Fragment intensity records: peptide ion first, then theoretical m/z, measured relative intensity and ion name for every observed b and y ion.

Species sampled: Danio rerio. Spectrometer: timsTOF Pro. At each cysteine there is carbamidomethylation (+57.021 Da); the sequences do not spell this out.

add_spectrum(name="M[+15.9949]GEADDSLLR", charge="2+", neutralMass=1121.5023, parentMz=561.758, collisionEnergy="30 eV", peakList=[(603.346, 1.000, "y(5)"), (488.319, 0.845, "y(4)"), (918.453, 0.718, "y(8)"), (789.410, 0.670, "y(7)"), (288.203, 0.602, "y(2)"), (718.373, 0.583, "y(6)"), (334.107, 0.495, "b(3)"), (401.287, 0.485, "y(3)"), (205.064, 0.447, "b(2)"), (635.198, 0.388, "b(6)"), (520.171, 0.301, "b(5)"), (975.474, 0.243, "y(9)"), (405.144, 0.204, "b(4)")])

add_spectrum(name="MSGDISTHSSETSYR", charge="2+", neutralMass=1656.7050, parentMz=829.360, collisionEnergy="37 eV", peakList=[(829.369, 1.000, "y(7)"), (829.351, 0.105, "b(8)"), (1233.505, 0.097, "b(12)"), (391.128, 0.072, "b(4)"), (504.212, 0.060, "b(5)"), (692.292, 0.058, "b(7)"), (1154.507, 0.057, "y(10)"), (591.244, 0.047, "b(6)"), (742.337, 0.043, "y(6)"), (425.214, 0.033, "y(3)"), (276.101, 0.018, "b(3)"), (526.262, 0.017, "y(4)"), (966.428, 0.017, "y(8)"), (1067.475, 0.017, "y(9)")])

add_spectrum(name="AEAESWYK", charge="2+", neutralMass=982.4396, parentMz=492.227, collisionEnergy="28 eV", peakList=[(783.367, 1.000, "y(6)"), (712.330, 0.376, "y(5)"), (583.287, 0.371, "y(4)"), (310.176, 0.341, "y(2)"), (496.255, 0.294, "y(3)"), (272.124, 0.213, "b(3)"), (488.199, 0.126, "b(5)"), (201.087, 0.089, "b(2)"), (912.410, 0.075, "y(7)"), (401.167, 0.061, "b(4)"), (674.278, 0.049, "b(6)")])

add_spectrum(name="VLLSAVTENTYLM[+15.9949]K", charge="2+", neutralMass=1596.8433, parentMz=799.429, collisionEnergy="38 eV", peakList=[(407.232, 1.000, "y(3)"), (785.386, 0.864, "y(6)"), (484.313, 0.728, "b(5)"), (326.244, 0.687, "b(3)"), (413.276, 0.645, "b(4)"), (570.296, 0.544, "y(4)"), (1272.614, 0.408, "y(11)"), (1185.582, 0.385, "y(10)"), (914.429, 0.379, "y(7)"), (671.343, 0.367, "y(5)"), (294.148, 0.308, "y(2)"), (213.160, 0.249, "b(2)"), (583.381, 0.213, "b(6)"), (684.429, 0.189, "b(7)"), (1114.545, 0.189, "y(9)"), (927.515, 0.130, "b(9)"), (1028.562, 0.124, "b(10)"), (813.472, 0.112, "b(8)"), (1015.477, 0.053, "y(8)"), (1191.626, 0.053, "b(11)"), (1385.698, 0.053, "y(12)")])

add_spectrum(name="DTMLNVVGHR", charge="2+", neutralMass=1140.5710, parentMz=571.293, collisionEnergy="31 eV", peakList=[(681.379, 1.000, "y(6)"), (567.336, 0.498, "y(5)"), (794.463, 0.473, "y(7)"), (468.268, 0.425, "y(4)"), (369.199, 0.367, "y(3)"), (674.318, 0.300, "b(6)"), (348.122, 0.280, "b(3)"), (575.249, 0.256, "b(5)"), (312.178, 0.208, "y(2)"), (925.504, 0.169, "y(8)"), (461.206, 0.106, "b(4)")])

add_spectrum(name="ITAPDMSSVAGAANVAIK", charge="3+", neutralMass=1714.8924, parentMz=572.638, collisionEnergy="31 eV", peakList=[(743.441, 1.000, "y(8)"), (544.345, 0.731, "y(5)"), (272.676, 0.531, "y(5)++"), (814.478, 0.517, "y(9)"), (686.420, 0.455, "y(7)"), (343.713, 0.372, "y(7)++"), (803.360, 0.352, "b(8)"), (407.743, 0.283, "y(9)++"), (430.302, 0.283, "y(4)"), (716.328, 0.283, "b(7)"), (372.224, 0.248, "y(8)++"), (383.229, 0.248, "b(4)"), (215.139, 0.234, "b(2)"), (331.234, 0.221, "y(3)"), (498.256, 0.200, "b(5)"), (615.382, 0.186, "y(6)"), (629.296, 0.172, "b(6)"), (902.429, 0.138, "b(9)"), (715.869, 0.117, "y(15)++"), (286.176, 0.103, "b(3)"), (1000.579, 0.076, "y(11)"), (260.197, 0.069, "y(2)"), (913.547, 0.062, "y(10)"), (1087.611, 0.062, "y(12)"), (1101.525, 0.062, "b(12)"), (1333.678, 0.062, "y(14)")])

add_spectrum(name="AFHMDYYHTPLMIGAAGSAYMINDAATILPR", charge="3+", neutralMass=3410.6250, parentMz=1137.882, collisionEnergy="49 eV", peakList=[(607.832, 1.000, "y(11)++"), (356.172, 0.979, "b(3)"), (385.256, 0.938, "y(3)"), (832.427, 0.896, "y(16)++"), (874.900, 0.646, "b(15)++"), (599.388, 0.604, "y(5)"), (741.462, 0.229, "y(7)"), (982.445, 0.229, "b(18)++"), (1083.616, 0.188, "y(10)")])